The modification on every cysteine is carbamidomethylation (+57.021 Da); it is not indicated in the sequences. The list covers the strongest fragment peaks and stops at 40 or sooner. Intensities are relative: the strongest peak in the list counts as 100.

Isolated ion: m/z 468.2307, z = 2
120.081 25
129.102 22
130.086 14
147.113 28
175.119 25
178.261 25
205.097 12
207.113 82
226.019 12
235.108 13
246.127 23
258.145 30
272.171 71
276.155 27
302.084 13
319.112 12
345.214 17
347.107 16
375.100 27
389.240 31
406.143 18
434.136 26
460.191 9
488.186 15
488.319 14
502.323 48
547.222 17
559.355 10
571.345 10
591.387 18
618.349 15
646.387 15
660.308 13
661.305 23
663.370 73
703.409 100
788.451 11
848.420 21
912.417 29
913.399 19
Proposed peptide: [+43.0058]-DQM[+15.9949]ILEK
ID confidence: probable
Explained intensity: 27%; Bond coverage: 4 of 6; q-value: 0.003; Precursor neutral mass: 934.447 Da; Residues the ladder does not order: D1-M3
Marked peaks:
120.081 25 ?
129.102 22 y1-H2O
130.086 14 y1-NH3
147.113 28 y1
175.119 25 ?
178.261 25 ?
205.097 12 ?
207.113 82 ?
226.019 12 ?
235.108 13 ?
246.127 23 ?
258.145 30 y2-H2O
272.171 71 ?
276.155 27 y2
302.084 13 ?
319.112 12 ?
345.214 17 ?
347.107 16 ?
375.100 27 ?
389.240 31 y3
406.143 18 a3
434.136 26 b3
460.191 9 ?
488.186 15 ?
488.319 14 ?
502.323 48 y4
547.222 17 b4
559.355 10 ?
571.345 10 ?
591.387 18 ?
618.349 15 ?
646.387 15 ?
660.308 13 b5
661.305 23 ?
663.370 73 ?
703.409 100 ?
788.451 11 ?
848.420 21 ?
912.417 29 ?
913.399 19 ?

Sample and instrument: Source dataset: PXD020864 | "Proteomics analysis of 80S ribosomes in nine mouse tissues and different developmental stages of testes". The biological material was derived from Mus musculus. Sample details: material: liver; time: adult; extract: 80S ribosome (monosome) proteins. Proteolytic enzyme: trypsin. Instrument and fragmentation method: Orbitrap Fusion Lumos, HCD.